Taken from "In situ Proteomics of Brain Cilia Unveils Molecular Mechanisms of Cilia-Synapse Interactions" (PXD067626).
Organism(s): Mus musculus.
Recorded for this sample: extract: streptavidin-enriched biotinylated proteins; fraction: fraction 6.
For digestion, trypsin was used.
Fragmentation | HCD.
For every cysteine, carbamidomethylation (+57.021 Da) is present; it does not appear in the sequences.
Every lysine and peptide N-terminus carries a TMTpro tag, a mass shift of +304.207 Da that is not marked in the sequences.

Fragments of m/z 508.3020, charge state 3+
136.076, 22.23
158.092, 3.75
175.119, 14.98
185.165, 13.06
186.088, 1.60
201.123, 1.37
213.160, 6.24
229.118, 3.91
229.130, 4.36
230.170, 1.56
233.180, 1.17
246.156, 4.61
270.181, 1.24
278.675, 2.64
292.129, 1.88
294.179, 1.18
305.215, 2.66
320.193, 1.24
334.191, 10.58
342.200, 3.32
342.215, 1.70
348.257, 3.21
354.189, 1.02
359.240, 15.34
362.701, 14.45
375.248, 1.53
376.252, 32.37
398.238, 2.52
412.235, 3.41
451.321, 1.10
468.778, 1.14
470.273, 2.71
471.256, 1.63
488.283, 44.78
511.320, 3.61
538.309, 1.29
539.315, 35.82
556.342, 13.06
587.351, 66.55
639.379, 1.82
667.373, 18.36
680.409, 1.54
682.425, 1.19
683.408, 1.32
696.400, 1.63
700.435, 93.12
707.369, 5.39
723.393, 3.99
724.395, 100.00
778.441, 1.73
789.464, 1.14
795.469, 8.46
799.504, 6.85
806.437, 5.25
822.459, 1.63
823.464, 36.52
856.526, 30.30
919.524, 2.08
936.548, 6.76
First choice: AYQGVLVELAR
ID confidence: very high, 99%
Calculated mass: 1521.8840 Da; Precursor error: +0.1 ppm; Explained intensity: 91%; Cleavages seen: 10 of 10; Protein: Neurochondrin (Ncdn, Q9Z0E0); Taxon: Mus musculus; Residues the ladder does not order: none
Peak identities: Y immonium (136.076) | y1-17 (158.092) | y1 (175.119) | internal VL-28 (185.165) | internal QG (186.088) | internal VE-28 (201.123) | internal VL (213.160) | internal VE (229.118) | y2-17 (229.130) | y2 (246.156) | internal GVL (270.181) | internal YQ (292.129) | y5(2+) (294.179) | whole tag (305.215) | internal LVE (342.200) | y3-17 (342.215) | a1 (348.257) | y3 (359.240) | b1 (376.252) | internal QGVL (398.238) | y4-18 (470.273) | y4-17 (471.256) | y4 (488.283) | a2 (511.320) | b2 (539.315) | y5 (587.351) | a3 (639.379) | b3 (667.373) | y6-18 (682.425) | y6-17 (683.408) | a4 (696.400) | y6 (700.435) | b4-17 (707.369) | b4 (724.395) | a5 (795.469) | y7 (799.504) | b5-17 (806.437) | b5 (823.464) | y8 (856.526) | b6-17 (919.524) | b6 (936.548)